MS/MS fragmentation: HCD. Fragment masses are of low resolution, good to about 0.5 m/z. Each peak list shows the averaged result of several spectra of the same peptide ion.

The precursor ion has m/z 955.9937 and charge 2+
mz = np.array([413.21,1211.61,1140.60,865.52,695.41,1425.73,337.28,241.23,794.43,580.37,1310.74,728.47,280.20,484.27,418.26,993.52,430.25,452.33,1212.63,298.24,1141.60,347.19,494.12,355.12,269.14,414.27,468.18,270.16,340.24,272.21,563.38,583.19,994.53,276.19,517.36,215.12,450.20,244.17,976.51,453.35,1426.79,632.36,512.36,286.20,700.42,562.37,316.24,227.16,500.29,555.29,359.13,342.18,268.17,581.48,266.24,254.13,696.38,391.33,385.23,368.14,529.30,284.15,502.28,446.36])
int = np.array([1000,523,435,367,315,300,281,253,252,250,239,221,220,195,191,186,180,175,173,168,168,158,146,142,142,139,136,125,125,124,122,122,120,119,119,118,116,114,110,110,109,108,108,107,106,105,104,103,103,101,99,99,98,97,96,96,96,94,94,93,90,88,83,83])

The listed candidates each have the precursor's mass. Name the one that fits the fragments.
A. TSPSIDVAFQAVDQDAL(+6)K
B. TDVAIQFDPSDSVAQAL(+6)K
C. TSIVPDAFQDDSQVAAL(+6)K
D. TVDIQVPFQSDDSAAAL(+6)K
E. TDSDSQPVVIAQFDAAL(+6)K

Option: A; peptide: TSPSIDVAFQAVDQDAL(+6)K.

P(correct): 0.99
Fragment ions:
266.24: y2
268.17: b3-H2O
286.20: b3
337.28: y3
355.12: b4-H2O
452.33: y4
468.18: b5-H2O
562.37: y5-H2O
563.38: y5-NH3
580.37: y5
581.48: y5 iso1
695.41: y6
696.38: y6 iso1
700.42: b7
794.43: y7
865.52: y8
976.51: y9-NH3
993.52: y9
994.53: y9 iso1
1140.60: y10
1141.60: y10 iso1
1211.61: y11
1212.63: y11 iso1
1310.74: y12
1425.73: y13
1426.79: y13 iso1